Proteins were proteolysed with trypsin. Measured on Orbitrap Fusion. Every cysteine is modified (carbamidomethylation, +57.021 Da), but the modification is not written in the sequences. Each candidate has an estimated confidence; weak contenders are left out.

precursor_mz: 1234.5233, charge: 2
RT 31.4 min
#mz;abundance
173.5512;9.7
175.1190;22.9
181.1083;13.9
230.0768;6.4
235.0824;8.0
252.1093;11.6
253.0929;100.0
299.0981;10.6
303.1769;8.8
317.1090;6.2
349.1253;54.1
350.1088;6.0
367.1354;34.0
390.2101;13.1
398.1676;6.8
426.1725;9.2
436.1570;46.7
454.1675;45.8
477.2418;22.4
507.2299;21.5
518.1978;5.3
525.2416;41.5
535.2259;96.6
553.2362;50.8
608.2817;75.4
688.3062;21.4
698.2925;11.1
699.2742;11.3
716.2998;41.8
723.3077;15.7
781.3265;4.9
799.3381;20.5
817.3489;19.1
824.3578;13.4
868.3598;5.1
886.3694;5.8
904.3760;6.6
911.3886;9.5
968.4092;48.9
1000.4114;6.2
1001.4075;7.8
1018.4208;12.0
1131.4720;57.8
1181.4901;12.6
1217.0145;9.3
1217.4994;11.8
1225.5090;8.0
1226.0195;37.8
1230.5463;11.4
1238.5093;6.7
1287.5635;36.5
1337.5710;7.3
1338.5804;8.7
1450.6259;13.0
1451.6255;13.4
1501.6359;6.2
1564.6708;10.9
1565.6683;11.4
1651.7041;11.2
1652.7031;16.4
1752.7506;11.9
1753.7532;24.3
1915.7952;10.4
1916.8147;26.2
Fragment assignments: 175.1190 (y1), 303.1769 (y2), 390.2101 (y3), 477.2418 (y4), 608.2817 (y5), 723.3077 (y6), 824.3578 (y7), 911.3886 (y8), 968.4092 (y9), 1131.4720 (y10), 1230.5463 (y11), 1287.5635 (y12), 1450.6259 (y13), 1564.6708 (y14), 1651.7041 (y15), 1752.7506 (y16), 253.0929 (b2), 367.1354 (b3), 454.1675 (b4), 553.2362 (b5), 716.2998 (b6), 817.3489 (b7), 904.3760 (b8), 1018.4208 (b9), 1181.4901 (b10), 1238.5093 (b11), 1337.5710 (b12), 868.3598 (y16-NH3++), 235.0824 (b2-H2O), 349.1253 (b3-H2O), 350.1088 (b3-NH3), 436.1570 (b4-H2O), 535.2259 (b5-H2O), 698.2925 (b6-H2O), 699.2742 (b6-NH3), 799.3381 (b7-H2O), 886.3694 (b8-H2O), 1000.4114 (b9-H2O), 426.1725 (a4), 525.2416 (a5), 688.3062 (a6), 1225.5090 (precursor-H2O++), 1226.0195 (precursor-NH3++), 230.0768 (int(DN)), 299.0981 (int(DNS-H2O)), 317.1090 (int(DNS)), 1001.4075 (b9-H2O 13C), 1338.5804 (b12 13C), 1451.6255 (y13 13C), 1565.6683 (y14 13C), 1652.7031 (y15 13C), 1753.7532 (y16 13C)
Peptide: HDNSVYTSNYGVYGSTDMSSQR - confident
PTMs: none
Theoretical neutral mass: 2467.0346 Da
Precursor mass error: -1.0 ppm
Bonds covered: 20 of 21
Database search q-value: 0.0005
Stretches of unproven order: H1-D2